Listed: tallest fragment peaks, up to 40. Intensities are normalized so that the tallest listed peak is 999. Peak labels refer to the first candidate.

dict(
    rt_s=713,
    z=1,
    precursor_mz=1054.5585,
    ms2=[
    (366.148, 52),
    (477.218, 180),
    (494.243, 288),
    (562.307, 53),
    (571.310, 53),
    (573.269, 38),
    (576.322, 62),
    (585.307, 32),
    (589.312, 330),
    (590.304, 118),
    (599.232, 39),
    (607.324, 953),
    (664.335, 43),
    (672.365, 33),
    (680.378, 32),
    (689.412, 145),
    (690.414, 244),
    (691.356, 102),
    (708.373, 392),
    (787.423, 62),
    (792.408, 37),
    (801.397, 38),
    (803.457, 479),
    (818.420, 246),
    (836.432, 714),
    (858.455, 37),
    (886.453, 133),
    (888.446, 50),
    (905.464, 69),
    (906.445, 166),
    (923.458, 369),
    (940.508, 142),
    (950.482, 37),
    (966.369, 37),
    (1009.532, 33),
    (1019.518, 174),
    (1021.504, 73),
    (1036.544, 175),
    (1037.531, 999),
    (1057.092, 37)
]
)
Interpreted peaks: y6 = 689.412 | y7 +N = 803.457 | y8 +H = 940.508 | b3 +NHN = 366.148 | b4 +K = 494.243 | b5 +I = 607.324 | b6 +T = 708.373 | b7 +Q = 836.432 | b8 +S = 923.458 | b4-NH3 = 477.218 | b5-H2O = 589.312 | b5-NH3 = 590.304 | b6-NH3 = 691.356 | b7-H2O = 818.420 | b8-NH3 = 906.445 | a6 = 680.378 | precursor-H2O = 1036.544 | precursor-NH3 = 1037.531
Sequence: NHNKITQSL
Confidence: confident, 99%
Elemental formula: C44H75N15O15; Calculated mass: 1053.5567 Da; Error: -5.2 ppm; Share of listed intensity explained: 81%; Backbone bonds with an ion: 8 of 8; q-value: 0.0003; Protein match: Cytoplasmic FMR1-interacting protein 1 (CYFIP1, Q7L576); Residues: 216-224; Measured neutral mass: 1053.551 Da

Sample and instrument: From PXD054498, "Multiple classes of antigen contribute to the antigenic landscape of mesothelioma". The sample was prepared from Homo sapiens. Sample details: material: pleural effusion cells; clinical group: epithelioid malignant pleural mesothelioma; extract: HLA class I peptides (W6/32 immunoprecipitation). Protease digestion: not performed. Data acquired on Bruker Daltonics timsTOF series.